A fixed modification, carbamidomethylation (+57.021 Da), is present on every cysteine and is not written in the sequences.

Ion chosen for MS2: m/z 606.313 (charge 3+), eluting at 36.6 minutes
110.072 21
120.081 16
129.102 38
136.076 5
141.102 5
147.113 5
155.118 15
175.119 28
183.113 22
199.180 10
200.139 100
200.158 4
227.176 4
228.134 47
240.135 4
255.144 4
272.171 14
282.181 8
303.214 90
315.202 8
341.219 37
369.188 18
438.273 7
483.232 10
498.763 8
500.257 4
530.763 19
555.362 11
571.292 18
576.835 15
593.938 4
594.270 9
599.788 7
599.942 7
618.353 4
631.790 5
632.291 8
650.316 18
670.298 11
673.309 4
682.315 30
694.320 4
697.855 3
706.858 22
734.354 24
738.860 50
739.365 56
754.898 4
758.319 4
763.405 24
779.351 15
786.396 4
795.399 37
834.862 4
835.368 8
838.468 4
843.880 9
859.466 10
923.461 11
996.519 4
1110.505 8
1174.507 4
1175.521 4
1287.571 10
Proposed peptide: NLIITSDHGM[Oxidation]TTVDKR
Match probability: 0.99
Calculated monoisotopic mass: 1815.9149 Da | Intensity explained: 63% | Protein: Ectonucleotide pyrophosphatase/phosphodiesterase family member 7 (ENPP7, Q6UWV6) | Organism: Homo sapiens | Precursor neutral mass: 1815.917 Da | Residues whose order the peaks leave open: N1-L2, S6-D7, G9-T11, T12-D14
Identified fragments: H immonium = 110.072 | y1 = 175.119 | int LI-CO = 199.180 | a2 = 200.139 | int LI = 227.176 | b2 = 228.134 | y2 = 303.214 | b3 = 341.219 | y9-CH4SO²⁺ = 498.763 | y9²⁺ = 530.763 | y5 = 618.353 | y11²⁺ = 631.790 | y12-CH4SO²⁺ = 650.316 | y12-H2O²⁺ = 673.309 | y12²⁺ = 682.315 | y13-CH4SO²⁺ = 706.858 | y13²⁺ = 738.860 | y13²⁺+i = 739.365 | y14-CH4SO²⁺ = 763.405 | y14-H2O²⁺ = 786.396 | y14²⁺ = 795.399 | y8-CH4SO = 859.466 | y8 = 923.461 | y9-CH4SO = 996.519

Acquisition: Species of origin: Homo sapiens. MS2 fragmentation method: HCD.